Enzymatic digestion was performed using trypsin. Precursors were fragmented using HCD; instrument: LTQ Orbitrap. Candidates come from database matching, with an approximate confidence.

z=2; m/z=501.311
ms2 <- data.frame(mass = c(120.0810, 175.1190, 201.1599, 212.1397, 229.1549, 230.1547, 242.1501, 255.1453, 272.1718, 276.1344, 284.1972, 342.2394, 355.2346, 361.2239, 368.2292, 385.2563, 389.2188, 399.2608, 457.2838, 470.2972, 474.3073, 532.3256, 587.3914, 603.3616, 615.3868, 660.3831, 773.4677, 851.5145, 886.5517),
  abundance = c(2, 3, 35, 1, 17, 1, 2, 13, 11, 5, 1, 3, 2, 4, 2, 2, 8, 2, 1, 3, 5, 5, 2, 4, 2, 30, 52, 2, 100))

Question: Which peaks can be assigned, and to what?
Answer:
120.0810 → immonium F
175.1190 → y1
201.1599 → a2
229.1549 → b2
242.1501 → LGA internal
255.1453 → y2-NH3
272.1718 → y2
276.1344 → GAF internal
284.1972 → LLG internal
342.2394 → b3
355.2346 → LLGA internal
368.2292 → y3-NH3
385.2563 → y3
389.2188 → LGAF internal
399.2608 → b4
470.2972 → b5
532.3256 → y4
603.3616 → y5
660.3831 → y6
773.4677 → y7
886.5517 → y8

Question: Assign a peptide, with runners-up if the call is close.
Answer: (me2)-SLLGAFIPR, strong

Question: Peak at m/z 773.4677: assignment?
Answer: m/z 773.4677 is assigned as y7, that is, the last 7 residues (LGAFIPR), charge 1+.